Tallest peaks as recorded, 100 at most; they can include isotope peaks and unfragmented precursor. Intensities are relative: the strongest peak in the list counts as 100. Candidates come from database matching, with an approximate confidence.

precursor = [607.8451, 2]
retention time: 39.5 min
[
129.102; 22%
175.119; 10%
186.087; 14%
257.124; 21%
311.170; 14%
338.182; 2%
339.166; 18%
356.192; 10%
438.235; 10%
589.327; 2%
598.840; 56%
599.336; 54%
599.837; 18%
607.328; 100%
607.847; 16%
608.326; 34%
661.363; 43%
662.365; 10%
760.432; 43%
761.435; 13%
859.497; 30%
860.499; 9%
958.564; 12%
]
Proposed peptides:
- QGAVVVGETAKR (prob. 99%)
PTMs: none | Elemental formula: C51H91N17O17 | Calculated mass: 1213.6779 Da | Precursor mass error: -1.8 ppm | Share of listed intensity explained: 69% | Bonds covered: 6 of 11 | Protein match: Probable proton/glutamate-aspartate symporter (gltP, Q88RJ2) | Stretches of unproven order: Q1-G2, G7-K11
Matched peaks:
mz,ion
175.119,y1
661.363,y6
760.432,y7
859.497,y8
958.564,y9
186.087,b2
257.124,b3
356.192,b4
338.182,b4-H2O
339.166,b4-NH3
438.235,b5-NH3
598.840,precursor-H2O++
607.847,precursor++
599.336,precursor-H2O++ isotope
599.837,precursor-H2O++ 2nd isotope
662.365,y6 isotope
761.435,y7 isotope
860.499,y8 isotope

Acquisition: The sample material stems from Pseudomonas putida KT2440. Protease: trypsin. Measurements were performed with LTQ Orbitrap XL as the instrument.